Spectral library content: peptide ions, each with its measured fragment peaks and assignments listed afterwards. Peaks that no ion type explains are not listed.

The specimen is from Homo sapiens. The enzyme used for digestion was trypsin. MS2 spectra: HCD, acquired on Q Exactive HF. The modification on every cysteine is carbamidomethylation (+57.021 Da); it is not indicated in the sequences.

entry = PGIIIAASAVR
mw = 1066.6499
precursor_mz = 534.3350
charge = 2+
86.097=0.69 = imm(L/I)
127.087=0.09 = a2
155.082=0.94 = b2
175.119=0.15 = y1
199.181=0.10 = internal II-CO
227.176=0.07 = internal II
240.171=0.16 = a3
268.166=0.95 = b3
353.255=0.31 = a4
381.250=0.36 = b4
432.259=0.09 = y4
466.341=0.05 = a5
486.272=0.03 = y5-NH3
494.335=0.06 = b5
503.295=0.28 = y5
574.331=0.77 = y6
687.416=1.00 = y7
800.500=0.65 = y8
913.583=0.09 = y9
970.608=0.21 = y10
Posterior probability: 0.99